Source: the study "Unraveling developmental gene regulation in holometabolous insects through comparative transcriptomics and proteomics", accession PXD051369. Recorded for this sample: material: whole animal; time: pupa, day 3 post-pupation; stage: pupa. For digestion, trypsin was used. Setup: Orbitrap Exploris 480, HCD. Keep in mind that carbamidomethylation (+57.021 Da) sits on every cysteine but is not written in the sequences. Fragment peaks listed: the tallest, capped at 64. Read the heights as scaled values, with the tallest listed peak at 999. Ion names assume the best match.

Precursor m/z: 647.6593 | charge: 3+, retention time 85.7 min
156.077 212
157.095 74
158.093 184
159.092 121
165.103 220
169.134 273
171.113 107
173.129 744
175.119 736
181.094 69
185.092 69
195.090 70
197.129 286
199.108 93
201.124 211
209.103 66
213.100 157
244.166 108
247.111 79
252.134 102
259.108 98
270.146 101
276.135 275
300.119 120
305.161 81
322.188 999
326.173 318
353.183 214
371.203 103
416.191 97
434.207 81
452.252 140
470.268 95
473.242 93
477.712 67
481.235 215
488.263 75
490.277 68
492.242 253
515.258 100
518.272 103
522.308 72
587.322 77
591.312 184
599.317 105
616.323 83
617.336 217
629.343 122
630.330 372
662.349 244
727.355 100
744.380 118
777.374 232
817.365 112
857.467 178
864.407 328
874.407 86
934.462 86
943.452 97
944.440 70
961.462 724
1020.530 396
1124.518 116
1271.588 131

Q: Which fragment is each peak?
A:
m/z 175.119: y1
m/z 492.242: y4
m/z 591.312: y5
m/z 662.349: y6
m/z 777.374: y7
m/z 864.407: y8
m/z 961.462: y9
m/z 481.235: y9++
m/z 1124.518: y10
m/z 1271.588: y11
m/z 201.124: b2
m/z 158.093: y1-NH3
m/z 943.452: y9-H2O
m/z 944.440: y9-NH3
m/z 727.355: y13-H2O++
m/z 452.252: b5-H2O
m/z 173.129: a2
m/z 169.134: int(VP-CO)
m/z 171.113: int(AV)
m/z 185.092: int(PS)
m/z 197.129: int(VP)
m/z 199.108: int(PT)
m/z 252.134: int(PTA-H2O)
m/z 270.146: int(PTA)
m/z 300.119: int(PSD)
m/z 617.336: int(PTATVF)

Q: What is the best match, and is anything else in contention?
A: TVPTATVFYPSDAVSTER (confidence 0.99)